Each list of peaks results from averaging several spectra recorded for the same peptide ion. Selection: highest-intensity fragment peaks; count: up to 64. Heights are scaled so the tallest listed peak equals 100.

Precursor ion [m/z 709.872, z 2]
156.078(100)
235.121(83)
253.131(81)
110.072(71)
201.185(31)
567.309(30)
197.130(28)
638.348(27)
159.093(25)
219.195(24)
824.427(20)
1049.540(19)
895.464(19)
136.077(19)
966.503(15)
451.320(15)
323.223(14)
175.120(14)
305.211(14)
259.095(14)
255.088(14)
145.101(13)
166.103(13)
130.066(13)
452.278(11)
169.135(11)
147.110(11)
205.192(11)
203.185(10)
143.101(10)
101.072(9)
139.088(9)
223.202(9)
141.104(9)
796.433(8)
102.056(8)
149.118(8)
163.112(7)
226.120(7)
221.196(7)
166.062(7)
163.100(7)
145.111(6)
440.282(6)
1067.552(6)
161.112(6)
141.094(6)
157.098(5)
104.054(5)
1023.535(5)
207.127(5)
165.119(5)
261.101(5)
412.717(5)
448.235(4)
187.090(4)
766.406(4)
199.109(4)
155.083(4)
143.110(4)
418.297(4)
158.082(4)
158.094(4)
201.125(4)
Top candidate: (+304.21)-FDAWAATVPH (0.99)
Mods: an iTRAQ 8-plex tag on the N-terminus; Formula: C60[13C]7H95N16[15N]O17; Calculated monoisotopic mass: 1417.7297 Da; Intensity explained: 58%; Residues whose order the peaks leave open: none
Labelled peaks:
- 156.078: y1 +H
- 253.131: y2 +P
- 452.278: b1 +(+304.21)-F
- 567.309: b2 +D
- 638.348: b3 +A
- 824.427: b4 +W
- 895.464: b5 +A
- 966.503: b6 +A
- 1067.552: b7 +T
- 235.121: y2-H2O
- 1049.540: b7-H2O
- 796.433: a4
- 169.135: VP-CO internal
- 197.130: VP internal
- 201.125: TV internal
- 110.072: imm(H)
- 159.093: imm(W)
- 305.211: tag ion

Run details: Taxonomy: Escherichia coli. Precursors were fragmented using HCD.